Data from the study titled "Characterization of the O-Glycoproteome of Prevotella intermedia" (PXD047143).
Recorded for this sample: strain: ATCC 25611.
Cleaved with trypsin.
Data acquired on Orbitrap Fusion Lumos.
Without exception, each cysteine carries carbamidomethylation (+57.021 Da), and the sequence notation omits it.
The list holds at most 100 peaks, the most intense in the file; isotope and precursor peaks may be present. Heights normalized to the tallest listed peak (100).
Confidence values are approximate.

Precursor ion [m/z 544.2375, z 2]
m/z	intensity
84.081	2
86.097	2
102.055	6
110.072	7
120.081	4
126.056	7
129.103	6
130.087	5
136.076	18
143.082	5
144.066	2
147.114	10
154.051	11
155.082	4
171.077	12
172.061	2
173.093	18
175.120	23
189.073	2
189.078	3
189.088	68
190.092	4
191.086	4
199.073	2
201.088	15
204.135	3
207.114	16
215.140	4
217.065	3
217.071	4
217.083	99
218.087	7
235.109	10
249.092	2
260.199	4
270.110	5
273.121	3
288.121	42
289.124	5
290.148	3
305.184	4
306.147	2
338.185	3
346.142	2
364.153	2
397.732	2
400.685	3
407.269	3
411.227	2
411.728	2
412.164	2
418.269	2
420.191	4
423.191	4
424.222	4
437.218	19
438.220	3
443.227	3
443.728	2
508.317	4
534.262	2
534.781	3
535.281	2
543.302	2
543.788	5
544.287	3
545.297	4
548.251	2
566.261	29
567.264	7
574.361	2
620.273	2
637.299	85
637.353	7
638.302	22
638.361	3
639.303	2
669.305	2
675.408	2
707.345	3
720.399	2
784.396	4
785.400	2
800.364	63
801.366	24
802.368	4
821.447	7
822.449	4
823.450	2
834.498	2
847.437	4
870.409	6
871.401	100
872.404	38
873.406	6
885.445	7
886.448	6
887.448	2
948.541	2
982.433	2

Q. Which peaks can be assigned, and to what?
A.
y1 +R: 175.120
y2 +D: 290.148
y3 +F: 437.218
y4 +E: 566.261
y5 +A: 637.299
y6 +Y: 800.364
y6 2+: 400.685
y7 +A: 871.401
b2 +SE: 217.083
b3 +A: 288.121
y2-NH3: 273.121
y3-NH3: 420.191
y4-H2O: 548.251
y5-NH3: 620.273
y8-H2O: 982.433
b2-H2O: 199.073
b3-H2O: 270.110
a2: 189.088
internal AY-CO: 207.114
internal AY: 235.109
internal AYA: 306.147
internal EAY-H2O: 346.142
internal EAY: 364.153
immonium E: 102.055
immonium F: 120.081
immonium Y: 136.076
a2 iso1: 190.092
b2 iso1: 218.087
b3 iso1: 289.124
y3 iso1: 438.220
y4 iso1: 567.264
y5 iso1: 638.302
y5 iso2: 639.303
y6 iso1: 801.366
y6 iso2: 802.368
y7 iso1: 872.404
y7 iso2: 873.406

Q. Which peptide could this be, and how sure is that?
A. SEAYAEFDR
Confidence in the match: 99%
Probably mixed in: AETM[+15.9949]ETFLK (2+), giving y1 147.114, b2 201.088, y2 260.199, y3 407.269, y4 508.317, y6 784.396, y7 885.445